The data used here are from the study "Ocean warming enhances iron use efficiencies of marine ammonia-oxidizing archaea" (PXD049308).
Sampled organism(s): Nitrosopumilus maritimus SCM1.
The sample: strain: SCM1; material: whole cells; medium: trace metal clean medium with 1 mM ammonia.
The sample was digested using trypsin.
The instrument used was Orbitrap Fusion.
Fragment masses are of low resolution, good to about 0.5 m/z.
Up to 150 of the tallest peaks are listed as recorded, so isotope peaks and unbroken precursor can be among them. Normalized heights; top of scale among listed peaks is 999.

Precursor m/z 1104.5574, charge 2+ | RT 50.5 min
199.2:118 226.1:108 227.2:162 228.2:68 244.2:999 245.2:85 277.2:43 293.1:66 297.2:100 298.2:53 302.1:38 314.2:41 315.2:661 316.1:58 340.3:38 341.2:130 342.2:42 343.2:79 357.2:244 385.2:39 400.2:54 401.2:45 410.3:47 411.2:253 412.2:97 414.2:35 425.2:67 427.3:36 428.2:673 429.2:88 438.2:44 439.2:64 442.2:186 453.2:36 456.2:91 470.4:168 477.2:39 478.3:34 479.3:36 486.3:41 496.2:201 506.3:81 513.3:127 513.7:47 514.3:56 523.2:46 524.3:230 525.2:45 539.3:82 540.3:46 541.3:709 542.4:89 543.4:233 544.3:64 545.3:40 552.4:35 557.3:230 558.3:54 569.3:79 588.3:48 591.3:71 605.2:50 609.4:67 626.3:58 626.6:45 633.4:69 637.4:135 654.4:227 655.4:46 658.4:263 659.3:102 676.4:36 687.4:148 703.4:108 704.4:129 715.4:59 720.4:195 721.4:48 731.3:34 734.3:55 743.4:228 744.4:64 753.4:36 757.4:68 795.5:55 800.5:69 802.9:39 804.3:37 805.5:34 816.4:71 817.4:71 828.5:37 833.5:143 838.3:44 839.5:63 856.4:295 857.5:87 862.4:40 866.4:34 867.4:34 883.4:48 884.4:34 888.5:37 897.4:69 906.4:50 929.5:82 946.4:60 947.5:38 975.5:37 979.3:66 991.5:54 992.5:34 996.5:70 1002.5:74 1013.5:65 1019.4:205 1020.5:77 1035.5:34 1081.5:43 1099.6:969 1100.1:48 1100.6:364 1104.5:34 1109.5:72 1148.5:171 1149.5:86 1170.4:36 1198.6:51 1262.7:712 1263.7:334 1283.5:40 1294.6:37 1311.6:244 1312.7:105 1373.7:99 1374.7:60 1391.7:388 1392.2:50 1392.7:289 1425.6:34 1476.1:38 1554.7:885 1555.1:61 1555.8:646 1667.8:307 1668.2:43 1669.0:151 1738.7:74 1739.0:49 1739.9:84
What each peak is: [(244.2, "y2"), (1099.6, "y9"), (1554.7, "y12"), (1262.7, "y10"), (541.3, "b5"), (1391.7, "y11"), (1263.7, "y10 isotope"), (1667.8, "y13"), (658.4, "y5"), (357.2, "y3"), (543.4, "y4"), (524.3, "b5-NH3"), (654.4, "b6"), (442.2, "a4"), (470.4, "b4"), (227.2, "b2"), (687.4, "y11-H2O++"), (637.4, "b6-NH3"), (341.2, "b3"), (513.3, "a5"), (199.2, "a2"), (226.1, "y2-H2O"), (659.3, "y5 isotope"), (1373.7, "y11-H2O"), (542.4, "b5 isotope"), (929.5, "b8-NH3"), (1002.5, "y8"), (1109.5, "b9"), (800.5, "b7-NH3"), (757.4, "y6"), (544.3, "y4 isotope"), (946.4, "b8"), (991.5, "y16++"), (655.4, "b6 isotope"), (340.3, "y3-NH3"), (947.5, "b8 isotope"), (888.5, "y7"), (453.2, "b4-NH3")]
Top hit: LINEAIYEYPNMVDWIPK, firm, 99%
Error: +1.3 ppm
Matched intensity: 46%
Bond coverage: 15 of 17
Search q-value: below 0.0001
Organism: Nitrosopumilus maritimus
Order not shown by the fragments: P17-K18